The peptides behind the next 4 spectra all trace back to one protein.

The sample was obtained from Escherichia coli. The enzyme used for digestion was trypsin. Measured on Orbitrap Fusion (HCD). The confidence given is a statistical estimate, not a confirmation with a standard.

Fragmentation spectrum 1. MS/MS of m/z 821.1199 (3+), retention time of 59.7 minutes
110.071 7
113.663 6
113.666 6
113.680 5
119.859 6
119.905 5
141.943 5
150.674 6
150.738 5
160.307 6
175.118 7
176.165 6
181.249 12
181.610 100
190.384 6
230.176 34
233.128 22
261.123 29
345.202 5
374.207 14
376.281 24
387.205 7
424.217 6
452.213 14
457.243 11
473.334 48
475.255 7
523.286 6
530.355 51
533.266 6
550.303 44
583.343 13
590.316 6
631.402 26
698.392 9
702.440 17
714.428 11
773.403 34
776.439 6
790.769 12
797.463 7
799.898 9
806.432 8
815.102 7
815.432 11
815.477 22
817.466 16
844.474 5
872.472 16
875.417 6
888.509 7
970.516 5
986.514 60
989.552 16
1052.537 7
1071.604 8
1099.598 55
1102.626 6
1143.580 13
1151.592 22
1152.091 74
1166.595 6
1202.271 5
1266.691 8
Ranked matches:
* [TMT6plex]-AQQTDVNLPYITADATGPK[TMT6plex] (0.99)
Labelled peaks: 374.21 internal LPY, 376.28 y1+, 473.33 y2+, 475.26 internal PYIT, 530.36 y3+, 631.40 y4+, 702.44 y5+, 773.40 b5+, 815.43 parent-NH3+++, 817.47 y6+, 844.47 a6+, 872.47 b6+, 888.51 y7+, 986.51 b7+, 989.55 y8+, 1071.60 a8+, 1099.60 b8+, 1102.63 y9+

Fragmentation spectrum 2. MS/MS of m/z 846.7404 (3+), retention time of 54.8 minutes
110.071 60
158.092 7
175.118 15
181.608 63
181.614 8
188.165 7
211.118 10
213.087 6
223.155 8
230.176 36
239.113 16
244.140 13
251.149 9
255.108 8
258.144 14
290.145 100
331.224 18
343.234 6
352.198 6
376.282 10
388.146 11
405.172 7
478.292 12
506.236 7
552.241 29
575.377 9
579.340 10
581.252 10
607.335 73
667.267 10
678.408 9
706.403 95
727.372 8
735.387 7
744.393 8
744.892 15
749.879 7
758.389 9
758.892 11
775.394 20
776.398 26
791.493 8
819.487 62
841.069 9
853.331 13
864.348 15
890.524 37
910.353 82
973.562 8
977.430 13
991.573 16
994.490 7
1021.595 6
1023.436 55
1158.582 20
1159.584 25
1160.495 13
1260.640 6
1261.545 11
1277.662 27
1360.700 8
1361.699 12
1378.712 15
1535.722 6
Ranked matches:
* [TMT6plex]-TFEVLATNGDTHLGGEDFDS[Formyl]R (0.90)
Labelled peaks: 110.07 imm. H, 158.09 y1-NH3+, 175.12 y1+, 211.12 internal TH-CO, 223.16 internal HL-CO, 239.11 internal TH, 251.15 internal HL, 290.15 y2+, 331.22 b1+, 352.20 internal THL, 388.15 y3-NH3+, 405.17 y3+, 478.29 b2+, 552.24 y4+, 579.34 a3+, 607.34 b3+, 667.27 y5+, 678.41 a4+, 706.40 b4+, 749.88 b12-NH3++, 758.39 b12++, 758.89 b12++ isotope, 791.49 a5+, 819.49 b5+, 841.07 parent-NH3+++, 853.33 y7+, 890.52 b6+, 910.35 y8+, 973.56 b7-H2O+, 991.57 b7+, 1023.44 y9+, 1160.50 y10+, 1260.64 b10-NH3+, 1261.55 y11+, 1277.66 b10+, 1360.70 b11-H2O+, 1361.70 b11-NH3+, 1378.71 b11+

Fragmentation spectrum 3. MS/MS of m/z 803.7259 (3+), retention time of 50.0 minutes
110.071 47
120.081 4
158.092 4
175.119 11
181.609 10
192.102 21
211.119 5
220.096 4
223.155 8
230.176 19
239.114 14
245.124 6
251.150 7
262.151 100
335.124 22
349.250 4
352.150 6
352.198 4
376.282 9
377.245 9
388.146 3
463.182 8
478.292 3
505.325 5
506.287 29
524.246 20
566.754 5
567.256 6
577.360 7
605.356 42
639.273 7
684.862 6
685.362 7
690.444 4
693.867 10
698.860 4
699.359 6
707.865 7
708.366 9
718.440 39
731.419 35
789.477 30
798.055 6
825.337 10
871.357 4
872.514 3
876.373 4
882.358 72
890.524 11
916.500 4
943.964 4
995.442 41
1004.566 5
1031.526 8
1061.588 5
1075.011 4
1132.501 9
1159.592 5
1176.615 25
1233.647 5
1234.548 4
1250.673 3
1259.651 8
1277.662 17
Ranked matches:
* [TMT6plex]-FEVLATNGDTHLGGEDFDSR (0.99)
Labelled peaks: 110.07 imm. H, 120.08 imm. F, 158.09 y1-NH3+, 175.12 y1+, 211.12 internal TH-CO, 223.16 internal HL-CO, 239.11 internal TH, 245.12 y2-NH3+, 251.15 internal HL, 262.15 y2+, 349.25 a1+, 352.20 internal THL, 377.25 b1+, 388.15 internal TNGD, 478.29 a2+, 506.29 b2+, 524.25 y4+, 566.75 y10++, 567.26 y10++ isotope, 577.36 a3+, 605.36 b3+, 639.27 y5+, 690.44 a4+, 698.86 b11-H2O++, 699.36 b11-NH3++, 707.87 b11++, 708.37 b11++ isotope, 718.44 b4+, 789.48 b5+, 798.06 parent-NH3+++, 825.34 y7+, 872.51 b6-H2O+, 882.36 y8+, 890.52 b6+, 995.44 y9+, 1004.57 b7+, 1061.59 b8+, 1132.50 y10+, 1159.59 b9-NH3+, 1176.62 b9+, 1259.65 b10-H2O+, 1277.66 b10+

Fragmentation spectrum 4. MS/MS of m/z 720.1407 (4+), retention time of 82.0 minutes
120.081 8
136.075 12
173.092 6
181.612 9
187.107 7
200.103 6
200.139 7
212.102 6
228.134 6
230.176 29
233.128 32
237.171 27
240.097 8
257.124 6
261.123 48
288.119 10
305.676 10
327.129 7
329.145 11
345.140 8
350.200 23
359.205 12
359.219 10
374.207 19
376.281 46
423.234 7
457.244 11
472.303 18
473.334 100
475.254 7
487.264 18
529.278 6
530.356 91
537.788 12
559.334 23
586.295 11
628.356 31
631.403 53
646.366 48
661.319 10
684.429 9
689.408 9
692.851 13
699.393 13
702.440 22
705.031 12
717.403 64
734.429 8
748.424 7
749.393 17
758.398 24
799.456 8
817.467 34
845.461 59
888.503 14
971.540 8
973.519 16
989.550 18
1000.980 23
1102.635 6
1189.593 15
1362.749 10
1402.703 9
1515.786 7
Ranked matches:
* [TMT6plex]-ELSSAQQTDVNLPYITADATGPK[TMT6plex] (0.99)
Labelled peaks: 136.08 imm. Y, 173.09 internal TA, 200.10 internal AQ, 200.14 internal NL-CO, 228.13 internal NL, 233.13 internal PY-CO, 237.17 y2++, 257.12 internal QQ, 261.12 internal PY, 288.12 internal TAD, 327.13 internal QTD-H2O, 329.15 internal DVN, 345.14 internal QTD, 359.22 b1+, 374.21 internal LPY, 376.28 y1+, 472.30 b2+, 473.33 y2+, 530.36 y3+, 559.33 b3+, 628.36 b4-H2O+, 631.40 y4+, 646.37 b4+, 661.32 internal PYITAD, 684.43 y5-H2O+, 689.41 a5+, 699.39 b5-H2O+, 702.44 y5+, 717.40 b5+, 799.46 y6-H2O+, 817.47 y6+, 845.46 b6+, 888.50 y7+, 971.54 y8-H2O+, 973.52 b7+, 989.55 y8+, 1102.64 y9+, 1189.59 b9+, 1362.75 y11+, 1402.70 b11+, 1515.79 b12+

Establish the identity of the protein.
Chaperone protein DnaK (dnaK, P0A6Z0).

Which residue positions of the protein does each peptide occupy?
TFEVLATNGDTHLGGEDFDSR (215-235), FEVLATNGDTHLGGEDFDSR (216-235), ELSSAQQTDVNLPYITADATGPK (272-294), AQQTDVNLPYITADATGPK (276-294).

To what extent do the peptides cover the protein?
44 of 638 residues, which is 7%.